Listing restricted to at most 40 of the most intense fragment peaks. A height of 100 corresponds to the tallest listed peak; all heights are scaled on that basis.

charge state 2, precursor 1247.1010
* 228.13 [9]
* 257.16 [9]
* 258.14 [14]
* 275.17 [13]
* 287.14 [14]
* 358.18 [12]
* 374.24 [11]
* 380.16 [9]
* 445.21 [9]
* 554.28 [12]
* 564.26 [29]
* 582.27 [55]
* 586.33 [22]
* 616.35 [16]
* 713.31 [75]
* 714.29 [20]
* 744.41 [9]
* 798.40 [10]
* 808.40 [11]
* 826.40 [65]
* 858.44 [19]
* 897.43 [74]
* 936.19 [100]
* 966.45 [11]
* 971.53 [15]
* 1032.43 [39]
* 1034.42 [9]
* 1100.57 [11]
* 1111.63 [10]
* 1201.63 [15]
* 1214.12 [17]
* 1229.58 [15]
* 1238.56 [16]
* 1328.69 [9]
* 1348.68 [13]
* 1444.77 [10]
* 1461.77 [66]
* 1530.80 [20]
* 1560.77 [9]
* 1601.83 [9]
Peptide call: (+42.01)-MIASH(+15.99)M(+15.99)IACLFTELNQNQVQK (70%); else (+42.01)-M(+15.99)IASHM(+15.99)IACLFTELNQNQVQK (30%)
Positional isomers that this scan does not fully resolve.
Observed mass: 2492.187 Da
Fragment assignments, taking the likeliest candidate: 257.16 [y2-18], 258.14 [y2-17], 275.17 [y2], 287.14 [b2], 358.18 [b3], 374.24 [y3], 445.21 [b4], 564.26 [b10-18^2+], 616.35 [y5], 744.41 [y6], 858.44 [y7], 971.53 [y8], 1032.43 [b9], 1100.57 [y9], 1201.63 [y10], 1348.68 [y11], 1461.77 [y12]

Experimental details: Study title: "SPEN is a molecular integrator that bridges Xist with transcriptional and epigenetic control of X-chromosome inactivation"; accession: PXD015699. Species of origin: Mus musculus. Experimental condition: material: nuclear extract; extract: GFP-trap immunoprecipitate. Digestion protease: trypsin. Fragmentation: HCD; instrument: Q Exactive HF-X.